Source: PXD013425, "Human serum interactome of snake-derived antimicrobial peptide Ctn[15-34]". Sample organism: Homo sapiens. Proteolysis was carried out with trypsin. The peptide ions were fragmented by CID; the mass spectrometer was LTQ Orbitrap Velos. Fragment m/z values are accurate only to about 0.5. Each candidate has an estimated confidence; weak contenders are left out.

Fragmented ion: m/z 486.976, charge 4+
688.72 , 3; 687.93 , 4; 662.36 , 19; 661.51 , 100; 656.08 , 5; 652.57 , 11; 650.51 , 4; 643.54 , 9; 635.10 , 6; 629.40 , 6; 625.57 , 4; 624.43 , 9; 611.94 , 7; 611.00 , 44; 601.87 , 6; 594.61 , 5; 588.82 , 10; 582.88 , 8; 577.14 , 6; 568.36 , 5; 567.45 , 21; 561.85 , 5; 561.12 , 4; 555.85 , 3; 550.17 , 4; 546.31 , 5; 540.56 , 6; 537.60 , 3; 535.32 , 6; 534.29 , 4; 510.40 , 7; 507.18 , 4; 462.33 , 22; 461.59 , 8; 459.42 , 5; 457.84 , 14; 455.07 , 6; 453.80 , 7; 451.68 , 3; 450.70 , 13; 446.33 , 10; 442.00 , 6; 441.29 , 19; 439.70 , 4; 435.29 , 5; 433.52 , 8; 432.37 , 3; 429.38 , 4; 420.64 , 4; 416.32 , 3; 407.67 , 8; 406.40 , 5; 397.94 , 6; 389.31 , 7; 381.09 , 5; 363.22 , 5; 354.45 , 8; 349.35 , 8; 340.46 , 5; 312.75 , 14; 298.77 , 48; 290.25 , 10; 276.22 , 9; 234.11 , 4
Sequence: YKNFATSNKM[+15.9949]DM[+15.9949]TFSK
Match confidence: almost certain
Other possibilities: none
Modifications: oxidation on M10 and oxidation on M12
Elemental formula: C84H129N21O28S2
Monoisotopic mass: 1943.8757 Da
Backbone bonds with an ion: 6 of 15
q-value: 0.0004
Species: Homo sapiens
Annotated peaks: 234.11 y(2) | 312.75 b(5)++ | 441.29 y(11)+++ | 446.33 y(7)++ | 567.45 y(9)++ | 611.00 y(10)++ | 624.43 b(5) | 625.57 b(5) iso1 | 629.40 y(5) | 661.51 y(11)++